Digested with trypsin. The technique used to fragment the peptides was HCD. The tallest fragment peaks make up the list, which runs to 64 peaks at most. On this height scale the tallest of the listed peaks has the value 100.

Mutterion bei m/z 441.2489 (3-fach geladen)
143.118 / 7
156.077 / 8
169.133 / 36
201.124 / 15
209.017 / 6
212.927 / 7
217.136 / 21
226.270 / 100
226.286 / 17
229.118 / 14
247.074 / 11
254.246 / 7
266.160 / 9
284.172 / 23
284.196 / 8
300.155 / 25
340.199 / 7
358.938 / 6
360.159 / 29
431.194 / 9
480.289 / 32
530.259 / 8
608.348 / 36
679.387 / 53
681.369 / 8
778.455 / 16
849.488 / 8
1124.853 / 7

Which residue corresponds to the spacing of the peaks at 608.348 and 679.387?
Gap of 71.039 observed, consistent with residue mass 71.037 for alanine (A).

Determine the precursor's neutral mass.
Computed: 1320.725 Da. Method: (m/z − 1.00728) × 3.

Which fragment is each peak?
{"y2": 284.172, "y4": 480.289, "y6": 608.348, "y7": 679.387, "y7++": 340.199, "y8": 778.455, "y9": 849.488, "b3": 360.159, "y2-H2O": 266.160, "a2": 217.136, "int DL-CO": 201.124, "int DL": 229.118, "int MD": 247.074, "int LAV": 284.196, "int DLA": 300.155, "int MDLA": 431.194}

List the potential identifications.
LMDLAVAGAPVHK 98%

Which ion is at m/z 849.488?
That's y9 at m/z 849.488, in other words the last 9 residues (AVAGAPVHK), charge 1+.

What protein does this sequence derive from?
Rubisco LSMT substrate-binding domain-containing protein (CHLRE_09g388500v5, A0A2K3DDP1, Chlamydomonas reinhardtii), residues 690 to 702.